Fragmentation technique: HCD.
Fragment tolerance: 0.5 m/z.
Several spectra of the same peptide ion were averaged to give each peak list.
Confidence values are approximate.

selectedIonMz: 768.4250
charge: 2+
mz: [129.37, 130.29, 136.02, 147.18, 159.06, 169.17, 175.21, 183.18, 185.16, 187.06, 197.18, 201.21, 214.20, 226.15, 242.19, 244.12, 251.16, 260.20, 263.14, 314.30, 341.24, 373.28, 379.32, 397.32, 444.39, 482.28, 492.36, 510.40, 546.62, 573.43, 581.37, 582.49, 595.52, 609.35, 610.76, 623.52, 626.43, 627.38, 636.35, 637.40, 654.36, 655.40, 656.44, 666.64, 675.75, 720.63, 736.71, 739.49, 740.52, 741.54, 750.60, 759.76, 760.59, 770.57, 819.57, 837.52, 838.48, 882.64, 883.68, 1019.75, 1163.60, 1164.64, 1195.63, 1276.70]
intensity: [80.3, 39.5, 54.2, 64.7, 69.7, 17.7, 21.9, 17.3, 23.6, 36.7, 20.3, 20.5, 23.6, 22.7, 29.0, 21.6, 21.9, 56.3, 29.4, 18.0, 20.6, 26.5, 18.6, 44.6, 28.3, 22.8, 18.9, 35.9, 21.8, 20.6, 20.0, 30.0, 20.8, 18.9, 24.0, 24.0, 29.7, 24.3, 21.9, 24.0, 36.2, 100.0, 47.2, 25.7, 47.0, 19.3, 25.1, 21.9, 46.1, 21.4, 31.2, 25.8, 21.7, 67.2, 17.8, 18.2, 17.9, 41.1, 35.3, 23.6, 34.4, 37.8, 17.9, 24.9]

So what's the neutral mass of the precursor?
Neutral mass: 1534.835 Da; formula: (m/z − 1.00728) × 2.

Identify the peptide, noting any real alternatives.
SVENSHLPVEALLK (prob. 0.99)

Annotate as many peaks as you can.
147.18 y1, 159.06 a2, 169.17 b2-H2O, 187.06 b2, 242.19 y2-H2O, 260.20 y2, 373.28 y3, 444.39 y4, 482.28 b9^2+, 510.40 y9^2+, 573.43 y5, 582.49 b11^2+, 626.43 a6, 636.35 b6-H2O, 637.40 b6-NH3, 654.36 b6, 675.75 y12^2+, 759.76 p-H2O^2+, 882.64 y8, 1019.75 y9, 1163.60 b11, 1276.70 b12

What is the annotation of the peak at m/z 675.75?
That's y12^2+ at m/z 675.75, in other words the last 12 residues (ENSHLPVEALLK), charge 2+.

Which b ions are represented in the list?
b2, b6, b9, b11 and b12.